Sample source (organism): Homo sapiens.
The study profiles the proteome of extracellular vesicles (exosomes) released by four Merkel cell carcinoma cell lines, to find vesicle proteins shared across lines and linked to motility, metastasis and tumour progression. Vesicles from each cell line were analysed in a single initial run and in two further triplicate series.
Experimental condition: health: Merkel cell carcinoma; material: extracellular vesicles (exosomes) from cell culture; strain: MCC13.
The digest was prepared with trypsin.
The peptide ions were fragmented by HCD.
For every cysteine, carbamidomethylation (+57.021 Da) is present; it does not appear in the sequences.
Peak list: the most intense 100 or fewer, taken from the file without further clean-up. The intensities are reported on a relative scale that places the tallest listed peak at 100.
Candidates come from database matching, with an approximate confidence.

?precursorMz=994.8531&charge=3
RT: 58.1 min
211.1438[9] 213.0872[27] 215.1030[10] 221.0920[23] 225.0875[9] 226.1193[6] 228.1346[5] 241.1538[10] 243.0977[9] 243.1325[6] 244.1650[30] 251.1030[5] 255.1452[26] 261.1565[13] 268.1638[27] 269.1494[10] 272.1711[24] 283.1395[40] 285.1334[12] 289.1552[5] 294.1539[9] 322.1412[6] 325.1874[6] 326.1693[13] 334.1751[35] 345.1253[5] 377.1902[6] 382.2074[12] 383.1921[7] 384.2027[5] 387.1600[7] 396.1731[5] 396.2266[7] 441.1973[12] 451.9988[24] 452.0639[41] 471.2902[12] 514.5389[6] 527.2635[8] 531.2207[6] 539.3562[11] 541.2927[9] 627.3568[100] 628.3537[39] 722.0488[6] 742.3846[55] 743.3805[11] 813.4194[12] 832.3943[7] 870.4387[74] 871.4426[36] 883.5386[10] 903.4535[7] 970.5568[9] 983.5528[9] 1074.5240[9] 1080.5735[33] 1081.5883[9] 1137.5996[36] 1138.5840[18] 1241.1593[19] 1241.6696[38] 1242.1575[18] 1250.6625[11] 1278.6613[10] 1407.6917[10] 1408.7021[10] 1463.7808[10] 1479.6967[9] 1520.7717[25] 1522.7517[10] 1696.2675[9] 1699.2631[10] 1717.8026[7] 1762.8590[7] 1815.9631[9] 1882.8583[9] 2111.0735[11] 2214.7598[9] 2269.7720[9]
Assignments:
- 272.1711: y2
- 627.3568: y6
- 742.3846: y7
- 813.4194: y8
- 870.4387: y9
- 1080.5735: y11
- 1137.5996: y12
- 221.0920: b2
- 334.1751: b3
- 1278.6613: b11
- 1407.6917: b12
- 1520.7717: b13
- 255.1452: y2-17
- 1250.6625: a11
- 211.1438: internal LP
- 213.0872: internal PD
- 243.1325: internal LE
- 268.1638: internal LGP
- 283.1395: internal ANP
- 285.1334: internal HF
- 294.1539: internal GVH
- 325.1874: internal GPIG
- 326.1693: internal LPD
- 383.1921: internal PDLG
- 384.2027: internal VHF
- 396.2266: internal LANP
- 527.2635: internal HFEL
- 871.4426: y9 iso1
- 1408.7021: b12 iso1
Leading candidate: GYILEVYGVHFELPDLGPIGAN(+0.98)GLANPR [fairly high, 90%]
Chemical formula: C138H208N34O40
Calculated monoisotopic mass: 2981.5287 Da
Error: +2.9 ppm
Intensity explained: 54%
Backbone bonds with an ion: 12 of 27
Species: Homo sapiens
Measured neutral mass: 2981.537 Da
Order not shown by the fragments: G1-Y2, L4-F11, P14-L16, P18-I19, G23-N26, P27-R28